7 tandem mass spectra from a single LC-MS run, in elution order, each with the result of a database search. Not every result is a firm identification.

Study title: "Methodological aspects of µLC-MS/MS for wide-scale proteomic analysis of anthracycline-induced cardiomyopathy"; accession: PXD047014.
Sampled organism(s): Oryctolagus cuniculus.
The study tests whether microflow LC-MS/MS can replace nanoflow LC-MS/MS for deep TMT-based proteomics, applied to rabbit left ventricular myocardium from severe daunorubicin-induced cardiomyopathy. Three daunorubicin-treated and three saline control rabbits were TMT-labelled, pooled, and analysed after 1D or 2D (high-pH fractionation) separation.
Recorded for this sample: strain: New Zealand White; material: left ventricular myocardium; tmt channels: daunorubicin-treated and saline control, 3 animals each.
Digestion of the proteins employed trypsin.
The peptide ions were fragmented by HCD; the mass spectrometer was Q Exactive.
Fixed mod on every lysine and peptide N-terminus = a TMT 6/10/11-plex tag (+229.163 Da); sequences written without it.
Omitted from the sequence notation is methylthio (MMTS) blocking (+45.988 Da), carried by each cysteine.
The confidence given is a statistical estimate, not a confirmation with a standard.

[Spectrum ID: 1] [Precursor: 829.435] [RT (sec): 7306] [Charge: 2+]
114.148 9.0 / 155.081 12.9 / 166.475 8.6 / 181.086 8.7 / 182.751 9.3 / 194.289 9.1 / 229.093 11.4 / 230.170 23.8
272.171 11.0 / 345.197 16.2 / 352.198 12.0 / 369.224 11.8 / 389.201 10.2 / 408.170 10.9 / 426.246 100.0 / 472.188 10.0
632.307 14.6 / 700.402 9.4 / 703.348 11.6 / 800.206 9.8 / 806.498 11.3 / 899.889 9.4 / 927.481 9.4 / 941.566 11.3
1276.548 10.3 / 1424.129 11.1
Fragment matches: 155.081 = int. GP | 230.170 = tag ion | 272.171 = y2+ | 345.197 = b1+ | 352.198 = y3-NH3+ | 369.224 = y3+ | 426.246 = y4+ | 632.307 = b4+ | 703.348 = b5+
Top candidate: DTGEATLTVDGPPR (90%)

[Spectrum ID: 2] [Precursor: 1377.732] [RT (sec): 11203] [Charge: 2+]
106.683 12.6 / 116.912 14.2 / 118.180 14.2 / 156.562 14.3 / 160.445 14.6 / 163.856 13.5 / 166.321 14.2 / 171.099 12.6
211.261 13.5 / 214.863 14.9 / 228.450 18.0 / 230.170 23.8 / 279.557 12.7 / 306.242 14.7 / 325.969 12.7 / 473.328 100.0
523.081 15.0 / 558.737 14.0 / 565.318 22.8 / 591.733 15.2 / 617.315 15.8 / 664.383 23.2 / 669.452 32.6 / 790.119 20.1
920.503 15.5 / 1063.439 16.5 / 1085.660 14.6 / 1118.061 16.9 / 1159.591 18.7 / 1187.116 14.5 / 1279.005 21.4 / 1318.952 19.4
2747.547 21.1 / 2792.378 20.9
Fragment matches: 230.170 = tag ion | 473.328 = y2+ | 565.318 = b3+ | 664.383 = b4+ | 669.452 = y4+ | 920.503 = b6+
Top candidate: YTAVQQGNMAVTVTYGGDPVPK (60%)

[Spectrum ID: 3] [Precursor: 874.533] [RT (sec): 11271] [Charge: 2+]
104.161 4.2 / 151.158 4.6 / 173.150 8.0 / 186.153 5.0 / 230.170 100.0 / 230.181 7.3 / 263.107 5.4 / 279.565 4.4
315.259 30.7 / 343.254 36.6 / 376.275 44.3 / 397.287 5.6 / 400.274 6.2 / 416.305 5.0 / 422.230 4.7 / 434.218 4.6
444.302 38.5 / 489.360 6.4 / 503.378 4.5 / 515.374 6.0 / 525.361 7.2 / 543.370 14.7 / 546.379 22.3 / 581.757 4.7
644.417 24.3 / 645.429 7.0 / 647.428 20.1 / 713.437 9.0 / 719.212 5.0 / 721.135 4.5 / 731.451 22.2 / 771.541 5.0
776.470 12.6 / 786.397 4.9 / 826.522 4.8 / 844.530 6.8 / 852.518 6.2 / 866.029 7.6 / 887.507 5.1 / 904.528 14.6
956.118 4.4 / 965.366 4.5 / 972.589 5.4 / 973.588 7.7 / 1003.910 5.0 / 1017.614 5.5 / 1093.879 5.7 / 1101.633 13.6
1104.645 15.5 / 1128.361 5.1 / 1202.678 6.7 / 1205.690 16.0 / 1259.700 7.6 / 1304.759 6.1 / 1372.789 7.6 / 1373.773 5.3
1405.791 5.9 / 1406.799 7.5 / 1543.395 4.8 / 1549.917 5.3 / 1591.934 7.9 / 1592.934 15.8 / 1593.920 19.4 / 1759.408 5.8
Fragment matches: 230.170 = tag ion | 315.259 = a1+ | 343.254 = b1+ | 376.275 = y1+ | 416.305 = a2+ | 444.302 = b2+ | 489.360 = y2+ | 515.374 = a3+ | 525.361 = b3-H2O+ | 543.370 = b3+ | 546.379 = y3+ | 644.417 = b4+ | 647.428 = y4+ | 713.437 = b5-H2O+ | 731.451 = b5+ | 776.470 = y5+ | 826.522 = b6-H2O+ | 844.530 = b6+ | 887.507 = y6-NH3+ | 904.528 = y6+ | 972.589 = b7+ | 1017.614 = y7+ | 1101.633 = b8+ | 1104.645 = y8+ | 1202.678 = b9+ | 1205.690 = y9+ | 1259.700 = b10+ | 1304.759 = y10+ | 1372.789 = b11+
Top candidate: LTVTSLQETGLK (99%)

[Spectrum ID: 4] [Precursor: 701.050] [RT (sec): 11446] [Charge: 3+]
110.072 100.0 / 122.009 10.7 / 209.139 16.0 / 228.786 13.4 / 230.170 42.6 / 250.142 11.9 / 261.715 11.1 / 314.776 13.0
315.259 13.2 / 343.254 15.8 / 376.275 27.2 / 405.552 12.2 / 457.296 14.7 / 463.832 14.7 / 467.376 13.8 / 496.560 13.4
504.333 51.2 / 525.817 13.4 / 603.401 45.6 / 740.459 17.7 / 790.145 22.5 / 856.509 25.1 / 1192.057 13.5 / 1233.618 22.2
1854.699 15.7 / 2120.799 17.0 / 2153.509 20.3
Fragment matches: 110.072 = imm(H) | 230.170 = tag ion | 315.259 = a1+ | 343.254 = b1+ | 376.275 = y1+ | 457.296 = b2+ | 504.333 = y2+ | 603.401 = y3+ | 740.459 = y4+ | 856.509 = b6+ | 1233.618 = b9+
Top candidate: LNVSVNCLDQHVQK (99%)

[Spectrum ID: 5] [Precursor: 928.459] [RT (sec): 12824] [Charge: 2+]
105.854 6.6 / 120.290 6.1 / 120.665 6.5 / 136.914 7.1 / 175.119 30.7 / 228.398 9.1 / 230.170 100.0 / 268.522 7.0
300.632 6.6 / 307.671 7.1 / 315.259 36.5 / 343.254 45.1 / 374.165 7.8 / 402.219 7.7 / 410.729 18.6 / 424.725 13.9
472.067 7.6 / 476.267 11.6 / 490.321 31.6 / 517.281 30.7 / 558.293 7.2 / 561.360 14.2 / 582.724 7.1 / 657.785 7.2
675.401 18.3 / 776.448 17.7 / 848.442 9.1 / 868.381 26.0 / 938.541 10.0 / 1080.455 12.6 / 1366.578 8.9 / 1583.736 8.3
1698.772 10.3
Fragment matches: 175.119 = y1+ | 230.170 = tag ion | 315.259 = a1+ | 343.254 = b1+ | 476.267 = y4+ | 490.321 = b2+ | 561.360 = b3+ | 675.401 = b4+ | 776.448 = b5+ | 868.381 = y8+ | 1080.455 = y10+ | 1366.578 = y13+
Top candidate: IFANTPDSGCVLGMR (99%)

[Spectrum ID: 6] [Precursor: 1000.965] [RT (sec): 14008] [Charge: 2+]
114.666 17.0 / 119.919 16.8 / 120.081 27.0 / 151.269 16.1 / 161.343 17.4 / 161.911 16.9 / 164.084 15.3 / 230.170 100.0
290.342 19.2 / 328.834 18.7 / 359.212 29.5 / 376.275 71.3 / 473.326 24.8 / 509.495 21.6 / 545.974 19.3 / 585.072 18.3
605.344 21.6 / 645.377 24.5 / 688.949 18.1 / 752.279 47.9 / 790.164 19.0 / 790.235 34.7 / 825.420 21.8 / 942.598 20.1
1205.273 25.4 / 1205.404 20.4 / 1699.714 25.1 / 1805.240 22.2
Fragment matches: 230.170 = tag ion | 359.212 = b1+ | 376.275 = y1+ | 605.344 = y3+ | 752.279 = b4+
Top candidate: ECEDVMDWINDK (90%)

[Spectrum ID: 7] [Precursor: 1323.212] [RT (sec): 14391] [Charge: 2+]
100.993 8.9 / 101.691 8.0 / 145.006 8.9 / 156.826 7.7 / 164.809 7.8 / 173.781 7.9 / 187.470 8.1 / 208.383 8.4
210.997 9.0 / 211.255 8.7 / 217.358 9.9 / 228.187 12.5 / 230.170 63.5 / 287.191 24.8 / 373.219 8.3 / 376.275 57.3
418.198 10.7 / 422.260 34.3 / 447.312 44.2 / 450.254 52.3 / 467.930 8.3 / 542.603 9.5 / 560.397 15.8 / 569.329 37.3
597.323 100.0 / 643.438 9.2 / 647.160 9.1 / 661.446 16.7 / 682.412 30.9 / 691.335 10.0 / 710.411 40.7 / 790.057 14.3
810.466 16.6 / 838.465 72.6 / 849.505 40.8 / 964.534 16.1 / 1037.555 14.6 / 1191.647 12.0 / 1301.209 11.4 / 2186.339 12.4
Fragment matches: 230.170 = tag ion | 287.191 = b1+ | 376.275 = y1+ | 422.260 = a2+ | 447.312 = y2+ | 450.254 = b2+ | 560.397 = y3+ | 569.329 = a3+ | 597.323 = b3+ | 643.438 = y4-H2O+ | 661.446 = y4+ | 682.412 = a4+ | 710.411 = b4+ | 810.466 = a5+ | 838.465 = b5+ | 849.505 = y6+ | 964.534 = y7+
Top candidate: GYFIQPTVFGDVQDGMTIAK (99%)